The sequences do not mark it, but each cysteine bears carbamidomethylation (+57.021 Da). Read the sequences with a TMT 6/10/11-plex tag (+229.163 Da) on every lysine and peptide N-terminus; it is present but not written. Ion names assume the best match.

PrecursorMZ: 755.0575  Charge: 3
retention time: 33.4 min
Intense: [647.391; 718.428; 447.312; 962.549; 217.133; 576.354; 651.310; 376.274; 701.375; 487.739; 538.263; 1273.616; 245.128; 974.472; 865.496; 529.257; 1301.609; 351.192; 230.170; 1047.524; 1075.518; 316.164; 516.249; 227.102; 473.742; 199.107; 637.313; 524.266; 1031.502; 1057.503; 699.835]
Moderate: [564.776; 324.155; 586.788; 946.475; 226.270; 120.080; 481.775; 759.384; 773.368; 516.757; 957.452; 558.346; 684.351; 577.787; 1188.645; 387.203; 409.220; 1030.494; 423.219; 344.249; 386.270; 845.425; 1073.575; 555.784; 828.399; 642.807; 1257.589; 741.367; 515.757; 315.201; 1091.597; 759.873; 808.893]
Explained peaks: 376.274 y1, 447.312 y2, 576.354 y3, 647.391 y4, 718.428 y5, 865.496 y6, 962.549 y7, 481.775 y7++, 1091.597 y8, 1188.645 y9, 386.270 b1, 701.375 b4, 351.192 b4++, 845.425 b6, 423.219 b6++, 974.472 b7, 487.739 b7++, 1075.518 b8, 538.263 b8++, 586.788 b9++, 1301.609 b10, 651.310 b10++, 699.835 b11++, 773.368 b12++, 808.893 b13++, 558.346 y3-H2O, 1073.575 y8-H2O, 684.351 b4-NH3, 741.367 b5-NH3, 828.399 b6-NH3, 957.452 b7-NH3, 1057.503 b8-H2O, 529.257 b8-H2O++, 577.787 b9-H2O++, 946.475 a7, 1047.524 a8, 1273.616 a10, 199.107 int TP, 217.133 int PF-CO, 227.102 int PE, 245.128 int PF, 316.164 int PFA, 324.155 int PEP, 387.203 int PFAA, 120.080 Imm-F, 230.170 whole tag
Plausible peptides:
  READGSETPEPFAAEAK (prob. 99%)
Formula: C92[13C]8H157N23[15N]2O34; Precursor error: -1.2 ppm; Bond coverage: 13 of 16; Protein: Staphylococcal nuclease domain-containing protein 1 (SND1, Q7KZF4); Location: 233-249; Residues whose order the peaks leave open: E2-D4, G5-S6

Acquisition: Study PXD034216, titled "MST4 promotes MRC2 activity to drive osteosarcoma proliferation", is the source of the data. Species sampled: Homo sapiens. Sample details: strain: SaOS-2; material: osteosarcoma cells; tmt mix: MST4 overexpression and empty vector control, three replicates each. Proteolysis: trypsin. Fragment spectra were generated by HCD and measured on Orbitrap Fusion.